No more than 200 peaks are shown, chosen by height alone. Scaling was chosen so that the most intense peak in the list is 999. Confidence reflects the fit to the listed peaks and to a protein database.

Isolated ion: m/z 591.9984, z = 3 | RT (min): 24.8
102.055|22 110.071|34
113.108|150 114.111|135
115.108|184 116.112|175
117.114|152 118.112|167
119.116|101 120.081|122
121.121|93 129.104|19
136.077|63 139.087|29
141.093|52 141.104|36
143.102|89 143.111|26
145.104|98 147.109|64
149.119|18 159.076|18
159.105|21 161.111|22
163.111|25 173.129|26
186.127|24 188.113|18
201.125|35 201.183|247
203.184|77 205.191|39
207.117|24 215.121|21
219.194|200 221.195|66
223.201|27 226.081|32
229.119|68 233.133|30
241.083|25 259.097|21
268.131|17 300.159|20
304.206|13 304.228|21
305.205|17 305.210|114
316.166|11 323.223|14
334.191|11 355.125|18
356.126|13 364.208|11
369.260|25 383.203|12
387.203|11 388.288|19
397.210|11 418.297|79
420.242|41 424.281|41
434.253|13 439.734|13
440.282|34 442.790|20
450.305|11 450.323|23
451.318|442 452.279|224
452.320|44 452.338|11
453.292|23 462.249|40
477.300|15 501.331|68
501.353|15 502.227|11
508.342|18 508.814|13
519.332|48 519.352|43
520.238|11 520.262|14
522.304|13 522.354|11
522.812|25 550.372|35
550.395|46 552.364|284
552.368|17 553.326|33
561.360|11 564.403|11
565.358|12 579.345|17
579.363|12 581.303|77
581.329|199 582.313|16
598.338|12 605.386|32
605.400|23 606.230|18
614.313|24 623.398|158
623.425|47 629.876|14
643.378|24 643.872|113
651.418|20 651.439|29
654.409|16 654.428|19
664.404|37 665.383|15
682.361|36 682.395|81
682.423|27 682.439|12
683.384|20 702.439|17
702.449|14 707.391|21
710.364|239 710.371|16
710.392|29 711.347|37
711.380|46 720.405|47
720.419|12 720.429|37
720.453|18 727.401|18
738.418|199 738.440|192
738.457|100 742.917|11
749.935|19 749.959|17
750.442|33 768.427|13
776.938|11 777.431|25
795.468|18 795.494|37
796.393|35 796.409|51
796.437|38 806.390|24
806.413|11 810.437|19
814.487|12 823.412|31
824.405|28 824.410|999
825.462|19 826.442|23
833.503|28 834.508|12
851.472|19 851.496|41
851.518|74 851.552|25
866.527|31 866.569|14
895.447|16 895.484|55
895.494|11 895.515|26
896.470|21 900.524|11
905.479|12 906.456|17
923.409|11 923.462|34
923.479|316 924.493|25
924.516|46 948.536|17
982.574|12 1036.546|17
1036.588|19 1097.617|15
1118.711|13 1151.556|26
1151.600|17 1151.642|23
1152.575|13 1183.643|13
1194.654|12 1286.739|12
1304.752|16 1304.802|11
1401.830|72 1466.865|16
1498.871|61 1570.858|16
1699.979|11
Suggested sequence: (+304.21)-FEENVLDATK(+304.21)
P(correct): 99%
Next best: none in contention
Modified residues: an iTRAQ 8-plex tag on the N-terminus and an iTRAQ 8-plex tag on K10 | Chemical formula: C65[13C]14H128N18[15N]2O25 | Calculated monoisotopic mass: 1772.9770 Da | Share of listed intensity explained: 49% | Cleavages seen: 9 of 9 | Order not fixed by the main ion series: none
Ion assignments: 102.055 -> Imm-E; 113.108 -> reporter; 114.111 -> reporter; 115.108 -> reporter; 116.112 -> reporter; 117.114 -> reporter; 118.112 -> reporter; 119.116 -> reporter; 121.121 -> reporter; 201.125 -> internal LD-CO; 229.119 -> internal LD; 424.281 -> a1+; 451.318 -> y1+; 452.279 -> b1+; 452.320 -> y1+ M+1; 552.364 -> y2+; 553.326 -> a2+; 581.329 -> b2+; 605.386 -> y3-H2O+; 623.398 -> y3+; 682.361 -> a3+; 710.364 -> b3+; 720.429 -> y4-H2O+; 738.440 -> y4+; 796.409 -> a4+; 806.390 -> b4-H2O+; 824.410 -> b4+; 833.503 -> y5-H2O+; 834.508 -> y5-H2O+ M+1; 851.518 -> y5+; 895.484 -> a5+; 905.479 -> b5-H2O+; 906.456 -> b5-NH3+; 923.479 -> b5+; 1036.546 -> b6+; 1151.600 -> b7+

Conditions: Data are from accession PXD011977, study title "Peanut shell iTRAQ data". Source organism: Arachis hypogaea. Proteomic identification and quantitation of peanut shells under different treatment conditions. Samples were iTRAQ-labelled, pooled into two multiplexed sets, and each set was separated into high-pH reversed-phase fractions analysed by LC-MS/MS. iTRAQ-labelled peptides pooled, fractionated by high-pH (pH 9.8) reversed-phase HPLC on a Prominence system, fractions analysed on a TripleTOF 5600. Recorded for this sample: run type: fraction series; material: shell; extract: high-pH reversed-phase peptide fraction; itraq channels: mixed treatment conditions. Protein digestion was performed with trypsin. MS/MS acquired on TripleTOF 5600.